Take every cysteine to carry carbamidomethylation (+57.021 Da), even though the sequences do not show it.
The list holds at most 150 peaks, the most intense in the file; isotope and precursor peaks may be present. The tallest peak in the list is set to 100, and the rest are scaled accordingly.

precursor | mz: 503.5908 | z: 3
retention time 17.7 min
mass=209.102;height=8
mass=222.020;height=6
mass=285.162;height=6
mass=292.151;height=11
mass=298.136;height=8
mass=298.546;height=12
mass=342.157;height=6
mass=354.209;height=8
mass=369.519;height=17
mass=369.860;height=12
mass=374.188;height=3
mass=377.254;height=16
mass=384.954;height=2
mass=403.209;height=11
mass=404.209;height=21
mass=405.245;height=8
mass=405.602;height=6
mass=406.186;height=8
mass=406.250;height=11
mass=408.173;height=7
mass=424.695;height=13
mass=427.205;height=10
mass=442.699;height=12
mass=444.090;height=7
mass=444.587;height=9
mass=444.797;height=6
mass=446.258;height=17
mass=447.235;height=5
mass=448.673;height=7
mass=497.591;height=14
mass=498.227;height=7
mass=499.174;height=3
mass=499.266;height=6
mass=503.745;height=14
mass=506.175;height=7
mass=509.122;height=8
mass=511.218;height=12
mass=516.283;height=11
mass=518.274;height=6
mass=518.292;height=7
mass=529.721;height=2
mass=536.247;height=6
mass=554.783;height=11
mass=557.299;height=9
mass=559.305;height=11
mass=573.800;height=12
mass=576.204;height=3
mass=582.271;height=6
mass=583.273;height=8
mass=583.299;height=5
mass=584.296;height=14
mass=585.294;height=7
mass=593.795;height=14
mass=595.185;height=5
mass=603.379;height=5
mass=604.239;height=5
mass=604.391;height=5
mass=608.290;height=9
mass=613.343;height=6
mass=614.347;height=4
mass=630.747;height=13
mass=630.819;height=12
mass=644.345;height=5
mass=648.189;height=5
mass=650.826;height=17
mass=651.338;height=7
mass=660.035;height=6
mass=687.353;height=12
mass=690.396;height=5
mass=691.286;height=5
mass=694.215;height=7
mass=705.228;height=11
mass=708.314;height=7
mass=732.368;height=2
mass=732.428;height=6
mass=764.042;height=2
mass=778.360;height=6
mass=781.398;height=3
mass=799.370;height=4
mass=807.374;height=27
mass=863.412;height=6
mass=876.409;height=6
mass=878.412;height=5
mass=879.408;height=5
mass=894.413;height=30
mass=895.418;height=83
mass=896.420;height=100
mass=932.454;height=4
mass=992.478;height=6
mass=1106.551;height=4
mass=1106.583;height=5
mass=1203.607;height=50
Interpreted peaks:
583.299 → y5
292.151 → y5^2
799.370 → y7
896.420 → y8
1106.551 → y10
1203.607 → y11
650.826 → y12^2
209.102 → b2
403.209 → b4
613.343 → b6
878.412 → y8-H2O
879.408 → y8-NH3
992.478 → y9-NH3
593.795 → y11-NH3^2
497.591 → p-H2O^3
614.347 → b6 13C
Possible peptides: {"HAPPPIPTDHAAER": 0.65}

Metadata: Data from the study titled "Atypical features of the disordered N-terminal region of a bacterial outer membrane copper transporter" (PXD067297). Organism: Caulobacter vibrioides NA1000. Sample conditions: strain: NA1000; medium: PYE. For digestion, trypsin was used. Note that the instrument was timsTOF Pro.